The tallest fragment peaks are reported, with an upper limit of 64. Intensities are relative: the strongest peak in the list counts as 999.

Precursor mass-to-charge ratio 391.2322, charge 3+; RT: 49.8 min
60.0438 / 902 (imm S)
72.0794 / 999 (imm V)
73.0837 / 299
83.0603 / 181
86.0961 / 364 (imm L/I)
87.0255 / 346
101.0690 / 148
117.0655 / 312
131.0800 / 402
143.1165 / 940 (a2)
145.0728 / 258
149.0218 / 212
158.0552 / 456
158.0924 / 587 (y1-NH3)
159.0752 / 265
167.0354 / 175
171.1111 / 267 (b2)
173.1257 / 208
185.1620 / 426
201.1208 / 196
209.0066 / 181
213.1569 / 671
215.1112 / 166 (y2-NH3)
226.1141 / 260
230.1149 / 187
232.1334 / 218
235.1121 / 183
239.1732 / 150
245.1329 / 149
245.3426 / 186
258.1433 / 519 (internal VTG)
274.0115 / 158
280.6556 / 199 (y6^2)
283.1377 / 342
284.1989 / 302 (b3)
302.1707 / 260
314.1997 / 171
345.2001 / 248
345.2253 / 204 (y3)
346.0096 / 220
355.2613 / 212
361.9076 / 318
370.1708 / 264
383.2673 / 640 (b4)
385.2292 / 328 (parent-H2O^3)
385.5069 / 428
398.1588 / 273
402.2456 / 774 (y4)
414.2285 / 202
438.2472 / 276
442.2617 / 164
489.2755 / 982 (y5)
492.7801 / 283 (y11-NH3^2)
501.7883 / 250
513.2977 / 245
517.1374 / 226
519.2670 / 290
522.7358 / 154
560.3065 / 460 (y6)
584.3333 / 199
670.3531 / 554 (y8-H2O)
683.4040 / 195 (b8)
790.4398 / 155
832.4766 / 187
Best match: VALVTGAASGIGR (near certain)
Mass error: +2.3 ppm
Share of listed intensity explained: 46%
Backbone bonds with an ion: 7 of 12
Taxon: Haloferax mediterranei
Measured neutral mass: 1170.675 Da
Order not shown by the fragments: V1-A2, T5-A7, I11-R13

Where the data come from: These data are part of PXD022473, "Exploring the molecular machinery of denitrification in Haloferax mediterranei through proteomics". The sample comes from Haloferax mediterranei ATCC 33500. The study characterises the membrane proteome of the haloarchaeon Haloferax mediterranei grown anaerobically with nitrate (denitrifying conditions). Membranes were solubilised with Triton X-100 into micelles, which were enriched for denitrification enzymes by two anion-exchange chromatography steps, and the crude extract and eluates were analysed by LC-MS/MS. Conditions of this sample: strain: R-4 (ATCC 33500); material: membrane fraction (detergent micelles); genotype: wild type; treatment: anaerobic with 50 mM nitrate (denitrifying); time: 6 days anaerobic incubation; medium: 20% salt water with 0.5% yeast extract; extract: Triton X-100 solubilised membrane proteins; method: reversed-phase peptide LC, positive ESI QTOF, Auto MS/MS. enzyme=trypsin. Fragmentation by CID.